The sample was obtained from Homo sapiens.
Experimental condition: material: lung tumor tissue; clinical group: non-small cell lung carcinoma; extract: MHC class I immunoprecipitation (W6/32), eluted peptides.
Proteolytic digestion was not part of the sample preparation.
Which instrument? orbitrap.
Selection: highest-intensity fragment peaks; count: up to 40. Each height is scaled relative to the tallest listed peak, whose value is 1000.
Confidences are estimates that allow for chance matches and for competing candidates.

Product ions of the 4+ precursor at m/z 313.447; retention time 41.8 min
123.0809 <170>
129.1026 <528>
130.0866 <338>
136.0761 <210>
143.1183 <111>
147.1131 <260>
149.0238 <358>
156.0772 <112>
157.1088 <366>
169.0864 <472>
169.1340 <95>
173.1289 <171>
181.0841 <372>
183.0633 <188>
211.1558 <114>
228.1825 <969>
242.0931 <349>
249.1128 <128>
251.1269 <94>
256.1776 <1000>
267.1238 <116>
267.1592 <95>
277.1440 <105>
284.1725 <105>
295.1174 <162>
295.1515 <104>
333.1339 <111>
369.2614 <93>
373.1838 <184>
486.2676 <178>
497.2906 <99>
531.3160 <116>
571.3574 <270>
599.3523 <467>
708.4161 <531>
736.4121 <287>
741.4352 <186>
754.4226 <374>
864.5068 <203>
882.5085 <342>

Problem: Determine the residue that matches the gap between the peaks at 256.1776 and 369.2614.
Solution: A difference of 113.0838 is observed; it matches leucine or isoleucine (L/I), residue mass 113.0841.

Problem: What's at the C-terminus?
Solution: Residue: lysine (K).

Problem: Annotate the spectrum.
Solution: 129.1026 [y1-H2O], 130.0866 [y1-NH3], 147.1131 [y1], 228.1825 [a2], 256.1776 [b2], 284.1725 [y2], 369.2614 [b3], 373.1838 [SER internal], 486.2676 [LSER internal], 741.4352 [b6], 864.5068 [y7-H2O], 882.5085 [y7]

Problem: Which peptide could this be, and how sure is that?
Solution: RVLSERLLHK
ID confidence: 0.99
Runners-up: none